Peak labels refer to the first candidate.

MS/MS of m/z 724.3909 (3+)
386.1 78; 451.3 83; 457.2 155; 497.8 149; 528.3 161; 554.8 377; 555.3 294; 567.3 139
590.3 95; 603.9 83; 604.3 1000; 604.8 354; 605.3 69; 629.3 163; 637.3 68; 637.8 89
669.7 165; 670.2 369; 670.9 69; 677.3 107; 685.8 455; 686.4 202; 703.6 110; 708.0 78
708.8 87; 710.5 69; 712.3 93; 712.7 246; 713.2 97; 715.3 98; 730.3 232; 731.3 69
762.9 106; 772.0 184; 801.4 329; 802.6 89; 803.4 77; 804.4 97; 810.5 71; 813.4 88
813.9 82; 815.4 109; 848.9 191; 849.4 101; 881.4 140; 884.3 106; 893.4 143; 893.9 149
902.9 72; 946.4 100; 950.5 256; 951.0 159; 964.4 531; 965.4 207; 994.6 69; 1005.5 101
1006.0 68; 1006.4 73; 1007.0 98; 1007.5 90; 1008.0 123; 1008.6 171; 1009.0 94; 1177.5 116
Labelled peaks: 386.1 y3+ +NPR, 457.2 y4+ +A, 528.3 y5+ +A, 629.3 y6+ +T, 730.3 y7+ +T, 801.4 y8+ +A, 964.4 y9+ +Y, 1177.5 y11+ +NV, 555.3 b2+ +[+304.2071]-HL, 881.4 b5+ +PDN, 994.6 b6+ +I, 497.8 b6++, 554.8 b7++ +N, 604.3 b8++ +V, 685.8 b9++ +Y, 772.0 b11++ +AT, 893.9 b14++ +TAA, 950.5 b15++ +N, 762.9 b11-H2O++, 813.4 b12-H2O++, 848.9 b13-H2O++, 712.3 y7-H2O+ or b10-H2O++, 731.3 y7+ isotope, 802.6 y8+ isotope, 965.4 y9+ isotope
Candidates, best first:
1. [+304.2071]-HLPDNINVYATTAANPR (near certain)
Mass error: +2.4 ppm
Explained intensity: 55%
Bonds covered: 12 of 16
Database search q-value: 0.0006
Organism: Macaca mulatta
Stretches of unproven order: H1-L2, P3-N5, P16-R17

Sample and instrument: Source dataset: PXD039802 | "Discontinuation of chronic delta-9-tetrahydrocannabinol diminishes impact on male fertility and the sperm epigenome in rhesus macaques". Sample origin: Macaca mulatta. Sample details: run type: fraction series; material: seminal fluid; mixed conditions: pre-THC, moderate THC, heavy THC and post-discontinuation samples plus pooled reference. Digested with trypsin. Instrument used: Orbitrap Fusion. Low-resolution MS/MS; allow 0.5 m/z on fragment masses.